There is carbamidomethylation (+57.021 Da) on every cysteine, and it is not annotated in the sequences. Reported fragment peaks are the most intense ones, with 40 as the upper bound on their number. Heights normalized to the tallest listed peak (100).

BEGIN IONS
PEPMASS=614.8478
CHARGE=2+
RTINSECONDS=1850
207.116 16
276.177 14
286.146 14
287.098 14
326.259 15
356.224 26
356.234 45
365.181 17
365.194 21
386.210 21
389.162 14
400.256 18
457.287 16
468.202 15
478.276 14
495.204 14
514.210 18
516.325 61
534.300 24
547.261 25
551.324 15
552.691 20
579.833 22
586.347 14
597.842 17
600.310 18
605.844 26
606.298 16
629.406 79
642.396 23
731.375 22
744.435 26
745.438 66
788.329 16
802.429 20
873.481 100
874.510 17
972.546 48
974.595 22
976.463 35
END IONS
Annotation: y4 516.33, y5 +L 629.41, y6 +D 744.44, y7 +E 873.48, y8 +V 972.55, b4 356.23, b6 +ED 600.31, y3-NH3 386.21
Best match: AGKVEDLLVER
Match confidence: probable
Mass error: -1.0 ppm
Explained intensity: 38%

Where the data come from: In terms of species, the sample is from Arabidopsis thaliana. Recorded for this sample: material: seedlings; time: 10 days; extract: anti-GFP immunoprecipitation. The protease here was trypsin. How were the spectra acquired? On timsTOF Pro, using CID.